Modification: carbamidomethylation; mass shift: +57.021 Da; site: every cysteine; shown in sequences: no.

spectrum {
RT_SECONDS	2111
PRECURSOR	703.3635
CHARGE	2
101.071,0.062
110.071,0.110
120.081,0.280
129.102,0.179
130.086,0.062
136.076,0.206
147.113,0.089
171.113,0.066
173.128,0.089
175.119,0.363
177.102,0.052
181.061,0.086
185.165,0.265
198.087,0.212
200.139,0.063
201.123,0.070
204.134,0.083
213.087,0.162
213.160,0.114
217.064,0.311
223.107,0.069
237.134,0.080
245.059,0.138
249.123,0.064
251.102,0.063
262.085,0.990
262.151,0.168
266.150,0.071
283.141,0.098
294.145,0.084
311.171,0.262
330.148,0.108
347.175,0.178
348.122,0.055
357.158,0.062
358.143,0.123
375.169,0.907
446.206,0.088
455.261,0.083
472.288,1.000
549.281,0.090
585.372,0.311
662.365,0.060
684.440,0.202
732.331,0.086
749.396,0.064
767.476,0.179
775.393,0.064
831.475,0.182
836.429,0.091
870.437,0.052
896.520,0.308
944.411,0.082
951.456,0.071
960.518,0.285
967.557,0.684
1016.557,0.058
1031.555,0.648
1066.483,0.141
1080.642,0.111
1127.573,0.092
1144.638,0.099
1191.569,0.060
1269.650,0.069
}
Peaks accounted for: 173.128 is internal TV-CO | 175.119 is y_1 | 185.165 is internal VL-CO | 198.087 is b_2-CH4SO | 201.123 is internal TV | 213.160 is internal VL | 245.059 is b_2-NH3 | 262.085 is b_2 | 311.171 is b_3-CH4SO | 347.175 is a_3 | 348.122 is internal AEM[Oxidation] | 357.158 is b_3-H2O | 358.143 is b_3-NH3 | 375.169 is b_3 | 446.206 is b_4 | 455.261 is y_4-NH3 | 472.288 is y_4 | 585.372 is y_5 | 684.440 is y_6 | 767.476 is y_7-CH4SO | 831.475 is y_7 | 870.437 is b_8-CH4SO | 896.520 is y_8-CH4SO | 960.518 is y_8 | 967.557 is y_9-CH4SO | 1031.555 is y_9 | 1080.642 is y_10-CH4SO | 1144.638 is y_10
Ranked matches:
1. M[Oxidation]NIAEM[Oxidation]VLPTVR	99%
Intensity explained: 69%; Backbone bonds with an ion: 8 of 11; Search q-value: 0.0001; Organism: Acetivibrio thermocellus; Precursor neutral mass: 1404.712 Da; Order not shown by the fragments: M1-N2, P9-V11

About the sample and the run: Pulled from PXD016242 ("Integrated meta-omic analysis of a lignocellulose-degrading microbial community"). Recorded for this sample: organism: SEM1b microbial consortium (Ruminiclostridium thermocellum, Coprothermobacter proteolyticus, Methanothermobacter thermautotrophicus and others); material: cells from culture; medium: spruce cellulose medium; time: 23 h. The peptides result from digestion with trypsin. Setup: Q Exactive, HCD.